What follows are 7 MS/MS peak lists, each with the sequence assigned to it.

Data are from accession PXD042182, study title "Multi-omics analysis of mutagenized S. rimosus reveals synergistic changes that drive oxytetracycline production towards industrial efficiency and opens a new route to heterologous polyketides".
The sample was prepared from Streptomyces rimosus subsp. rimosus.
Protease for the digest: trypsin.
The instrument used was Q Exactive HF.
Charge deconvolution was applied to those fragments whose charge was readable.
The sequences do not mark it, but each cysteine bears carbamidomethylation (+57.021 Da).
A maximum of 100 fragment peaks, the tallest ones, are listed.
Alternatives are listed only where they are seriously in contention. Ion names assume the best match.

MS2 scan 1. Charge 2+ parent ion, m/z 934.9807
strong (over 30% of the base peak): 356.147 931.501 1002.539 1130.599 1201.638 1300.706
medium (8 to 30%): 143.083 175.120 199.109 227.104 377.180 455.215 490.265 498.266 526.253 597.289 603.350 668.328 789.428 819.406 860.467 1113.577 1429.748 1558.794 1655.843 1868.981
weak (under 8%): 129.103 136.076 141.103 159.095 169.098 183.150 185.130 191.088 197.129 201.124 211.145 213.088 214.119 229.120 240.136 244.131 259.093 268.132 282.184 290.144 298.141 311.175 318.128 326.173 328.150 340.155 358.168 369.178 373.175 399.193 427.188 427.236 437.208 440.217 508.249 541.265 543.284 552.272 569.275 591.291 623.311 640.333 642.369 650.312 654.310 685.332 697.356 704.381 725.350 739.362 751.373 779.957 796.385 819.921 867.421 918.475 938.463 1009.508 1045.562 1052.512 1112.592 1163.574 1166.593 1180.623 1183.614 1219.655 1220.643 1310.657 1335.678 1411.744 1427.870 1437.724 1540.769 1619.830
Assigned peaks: 141.103 -> int AP-CO, 143.083 -> b2, 169.098 -> int AP, 175.120 -> y1, 199.109 -> int PE-CO, 201.124 -> int LS, 214.119 -> b3, 227.104 -> int PE, 229.120 -> int EV, 240.136 -> int AAP, 259.093 -> int EE, 290.144 -> y2, 298.141 -> int APE, 311.175 -> b4, 356.147 -> int PEE, 369.178 -> int AAPE, 377.180 -> y3, 427.188 -> int APEE, 440.217 -> b5, 455.215 -> int PEEV, 490.265 -> y4, 526.253 -> int PEEVA, 603.350 -> y5, 640.333 -> a7, 650.312 -> b7-H2O, 654.310 -> int PEEVAQ, 668.328 -> b7, 739.362 -> b8, 789.428 -> y6, 819.921 -> y15-NH3(2+), 860.467 -> y7, 867.421 -> b9, 931.501 -> y8, 938.463 -> b10, 1002.539 -> y9, 1009.508 -> b11, 1112.592 -> y10-H2O, 1113.577 -> y10-NH3, 1130.599 -> y10, 1201.638 -> y11, 1300.706 -> y12, 1411.744 -> y13-H2O, 1429.748 -> y13, 1540.769 -> y14-H2O, 1558.794 -> y14, 1655.843 -> y15
Shortlist:
1. AAAPEEVAQAAAWLLSDR, 0.99
PTMs: none
Bond coverage: 16 of 17
Precursor neutral mass: 1867.947 Da

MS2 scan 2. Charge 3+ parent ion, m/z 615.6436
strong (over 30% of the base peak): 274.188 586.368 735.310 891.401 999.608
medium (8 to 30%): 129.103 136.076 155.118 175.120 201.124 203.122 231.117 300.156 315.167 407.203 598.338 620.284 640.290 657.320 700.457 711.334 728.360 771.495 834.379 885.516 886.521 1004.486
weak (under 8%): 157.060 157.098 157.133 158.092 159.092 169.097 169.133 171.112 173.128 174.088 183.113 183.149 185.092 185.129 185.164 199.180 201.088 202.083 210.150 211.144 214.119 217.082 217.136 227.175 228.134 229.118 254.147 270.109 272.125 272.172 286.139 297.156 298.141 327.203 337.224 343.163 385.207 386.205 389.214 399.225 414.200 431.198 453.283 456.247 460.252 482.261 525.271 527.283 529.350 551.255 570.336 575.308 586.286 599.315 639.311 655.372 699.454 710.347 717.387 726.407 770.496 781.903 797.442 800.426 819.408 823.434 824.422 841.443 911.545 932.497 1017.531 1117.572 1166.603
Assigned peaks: 129.103 -> int GV-CO, 157.098 -> int GV, 157.133 -> int LA-CO, 158.092 -> y1-NH3, 171.112 -> int LG, 173.128 -> int SL-CO, 174.088 -> a2, 175.120 -> y1, 183.113 -> int SL-H2O, 185.129 -> int LA, 199.180 -> int LL-CO, 201.088 -> int AE, 201.124 -> int SL, 202.083 -> b2, 214.119 -> int AAA, 227.175 -> int LL, 272.125 -> int AEA, 274.188 -> y2, 286.139 -> int ADV, 297.156 -> b3-H2O, 298.141 -> b3-NH3, 315.167 -> b3, 327.203 -> int AAAL, 343.163 -> int AEAA, 385.207 -> int LAEA, 386.205 -> b4, 389.214 -> y3, 460.252 -> y4, 586.286 -> b6, 620.284 -> y5, 639.311 -> b7-H2O, 640.290 -> b7-NH3, 657.320 -> b7, 710.347 -> b8-H2O, 711.334 -> b8-NH3, 728.360 -> b8, 735.310 -> y6, 823.434 -> b9-H2O, 824.422 -> b9-NH3, 834.379 -> y7, 841.443 -> b9, 891.401 -> y8, 1004.486 -> y9, 1117.572 -> y10
Shortlist:
1. NSLAEAAALLGVDCADVR, 0.99
PTMs: only the fixed ones
Bond coverage: 15 of 17
Precursor neutral mass: 1843.909 Da

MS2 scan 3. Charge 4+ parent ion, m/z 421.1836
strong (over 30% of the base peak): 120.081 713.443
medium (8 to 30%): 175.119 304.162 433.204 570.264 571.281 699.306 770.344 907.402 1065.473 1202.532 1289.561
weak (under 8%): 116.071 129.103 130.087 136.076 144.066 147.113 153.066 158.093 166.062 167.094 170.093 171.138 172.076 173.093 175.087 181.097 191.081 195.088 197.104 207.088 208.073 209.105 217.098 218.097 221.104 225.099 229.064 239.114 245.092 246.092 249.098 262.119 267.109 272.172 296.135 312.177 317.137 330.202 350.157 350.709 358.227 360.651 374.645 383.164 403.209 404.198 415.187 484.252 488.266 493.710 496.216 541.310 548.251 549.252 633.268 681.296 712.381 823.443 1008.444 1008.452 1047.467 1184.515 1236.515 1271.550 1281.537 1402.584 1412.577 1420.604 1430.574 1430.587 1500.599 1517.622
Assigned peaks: 120.081 -> immonium F, 158.093 -> y1-NH3, 167.094 -> int HG-CO, 175.119 -> y1, 195.088 -> int HG, 197.104 -> int SH-CO, 207.088 -> int SH-H2O, 209.105 -> int HA, 218.097 -> int NM-CO, 221.104 -> int TH-H2O, 225.099 -> int SH, 239.114 -> int TH, 245.092 -> b2-NH3, 246.092 -> int NM, 249.098 -> int EH-H2O, 262.119 -> b2, 267.109 -> int EH, 296.135 -> int HGT, 304.162 -> y2, 350.157 -> y5(2+), 433.204 -> y3, 496.216 -> y8-NH3(2+), 570.264 -> y4, 681.296 -> y5-H2O, 699.306 -> y5, 770.344 -> y6, 907.402 -> y7, 1008.452 -> y8, 1047.467 -> y9-H2O, 1065.473 -> y9, 1184.515 -> y10-H2O, 1202.532 -> y10, 1271.550 -> y11-H2O, 1289.561 -> y11, 1402.584 -> y12-H2O, 1420.604 -> y12, 1517.622 -> y13-NH3
Shortlist:
1. FNMSHGTHAEHEER, 0.99
PTMs: none
Bond coverage: 12 of 13
Precursor neutral mass: 1680.705 Da

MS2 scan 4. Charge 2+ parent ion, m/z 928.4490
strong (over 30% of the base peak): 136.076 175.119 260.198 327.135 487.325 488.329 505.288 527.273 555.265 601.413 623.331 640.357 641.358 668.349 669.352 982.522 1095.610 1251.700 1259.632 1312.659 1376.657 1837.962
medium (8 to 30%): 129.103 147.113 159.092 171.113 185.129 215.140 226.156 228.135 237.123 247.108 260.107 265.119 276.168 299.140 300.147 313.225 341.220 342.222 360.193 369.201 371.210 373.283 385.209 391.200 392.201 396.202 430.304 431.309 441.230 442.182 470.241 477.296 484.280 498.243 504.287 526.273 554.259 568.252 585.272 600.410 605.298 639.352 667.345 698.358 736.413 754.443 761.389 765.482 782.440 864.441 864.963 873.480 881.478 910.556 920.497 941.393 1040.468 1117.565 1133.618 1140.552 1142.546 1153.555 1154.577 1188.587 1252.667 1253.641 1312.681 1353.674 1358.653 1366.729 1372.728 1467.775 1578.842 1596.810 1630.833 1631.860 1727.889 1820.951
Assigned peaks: 136.076 -> immonium Y, 175.119 -> y1, 260.107 -> b2, 276.168 -> y2, 391.200 -> y3, 941.393 -> y8, 1040.468 -> y9, 1153.555 -> y10, 1353.674 -> y12, 1376.657 -> b13-H2O, 1596.810 -> y15
Shortlist:
1. MQATATVLVYSDNADTR, 0.90
PTMs: none
Bond coverage: 8 of 16
Precursor neutral mass: 1854.883 Da

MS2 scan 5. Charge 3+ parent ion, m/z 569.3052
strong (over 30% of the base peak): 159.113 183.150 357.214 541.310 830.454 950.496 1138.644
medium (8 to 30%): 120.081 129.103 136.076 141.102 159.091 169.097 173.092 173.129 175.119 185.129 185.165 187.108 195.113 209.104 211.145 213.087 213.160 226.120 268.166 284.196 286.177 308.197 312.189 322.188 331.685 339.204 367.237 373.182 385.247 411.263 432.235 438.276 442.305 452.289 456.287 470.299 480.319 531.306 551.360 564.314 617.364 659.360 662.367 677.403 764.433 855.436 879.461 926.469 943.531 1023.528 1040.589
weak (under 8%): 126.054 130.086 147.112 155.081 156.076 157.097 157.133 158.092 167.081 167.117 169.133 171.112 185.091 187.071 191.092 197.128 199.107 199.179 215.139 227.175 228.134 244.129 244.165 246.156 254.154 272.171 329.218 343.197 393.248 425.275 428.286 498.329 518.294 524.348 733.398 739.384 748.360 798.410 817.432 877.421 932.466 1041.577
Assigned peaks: 158.092 -> y1-NH3, 159.091 -> immonium W, 175.119 -> y1, 191.092 -> b2-H2O, 209.104 -> b2, 246.156 -> y2, 322.188 -> b3, 339.204 -> b6(2+), 432.235 -> y3, 531.306 -> y4, 564.314 -> b5, 659.360 -> y5, 677.403 -> b6, 817.432 -> y7, 932.466 -> y8
Shortlist:
1. AHLIELPDGTQVWAR, 0.90
PTMs: none
Bond coverage: 11 of 14
Precursor neutral mass: 1704.894 Da

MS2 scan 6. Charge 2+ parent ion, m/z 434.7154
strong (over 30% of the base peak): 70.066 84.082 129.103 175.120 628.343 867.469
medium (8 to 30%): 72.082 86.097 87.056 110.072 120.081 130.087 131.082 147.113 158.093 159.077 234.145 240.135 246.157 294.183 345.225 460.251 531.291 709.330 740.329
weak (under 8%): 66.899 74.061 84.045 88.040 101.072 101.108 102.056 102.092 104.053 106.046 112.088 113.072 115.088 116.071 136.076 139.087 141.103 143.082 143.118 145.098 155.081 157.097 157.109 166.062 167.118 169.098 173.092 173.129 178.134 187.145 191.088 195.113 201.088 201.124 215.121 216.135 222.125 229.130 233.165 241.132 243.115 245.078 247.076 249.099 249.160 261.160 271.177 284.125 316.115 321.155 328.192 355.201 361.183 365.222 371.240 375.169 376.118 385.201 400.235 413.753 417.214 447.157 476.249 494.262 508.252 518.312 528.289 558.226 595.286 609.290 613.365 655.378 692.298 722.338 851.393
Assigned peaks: 84.045 -> immonium E-H2O, 84.082 -> immonium K-NH3, 88.040 -> immonium D, 101.108 -> a1, 102.056 -> immonium E, 104.053 -> immonium M, 120.081 -> immonium F, 129.103 -> y1-H2O, 130.087 -> y1-NH3, 147.113 -> y1, 243.115 -> b2-NH3, 294.183 -> y2, 365.222 -> y3, 375.169 -> b3, 476.249 -> y4-H2O, 494.262 -> y4, 558.226 -> b5-NH3, 609.290 -> y5, 740.329 -> y6
Shortlist:
1. KMDEAFK, 0.90
PTMs: none
Bond coverage: 6 of 6
Precursor neutral mass: 867.416 Da

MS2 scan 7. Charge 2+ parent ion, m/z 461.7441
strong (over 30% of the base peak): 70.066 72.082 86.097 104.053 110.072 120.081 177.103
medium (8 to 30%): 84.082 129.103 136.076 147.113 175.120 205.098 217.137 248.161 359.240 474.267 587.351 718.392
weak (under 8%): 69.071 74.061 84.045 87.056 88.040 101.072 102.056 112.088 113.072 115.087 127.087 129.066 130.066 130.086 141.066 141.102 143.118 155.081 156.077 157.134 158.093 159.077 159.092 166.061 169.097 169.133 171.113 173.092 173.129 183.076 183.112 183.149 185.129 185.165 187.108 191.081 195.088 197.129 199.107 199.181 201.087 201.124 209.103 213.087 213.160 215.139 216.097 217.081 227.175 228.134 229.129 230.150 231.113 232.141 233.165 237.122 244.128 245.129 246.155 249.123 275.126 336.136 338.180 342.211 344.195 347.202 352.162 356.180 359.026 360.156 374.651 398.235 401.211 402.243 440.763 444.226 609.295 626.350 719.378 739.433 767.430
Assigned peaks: 86.097 -> immonium L/I, 88.040 -> immonium D, 104.053 -> immonium M, 112.088 -> immonium R-NH3, 120.081 -> immonium F, 157.134 -> int IA-CO, 158.093 -> y1-NH3, 175.120 -> y1, 177.103 -> a2, 185.129 -> int IA, 205.098 -> b2, 229.129 -> y2-NH3, 246.155 -> y2, 336.136 -> b3, 342.211 -> y3-NH3, 359.240 -> y3, 360.156 -> int MLD, 474.267 -> y4, 587.351 -> y5, 718.392 -> y6
Shortlist:
1. GFMLDIAR, 0.99
PTMs: none
Bond coverage: 6 of 7
Precursor neutral mass: 921.474 Da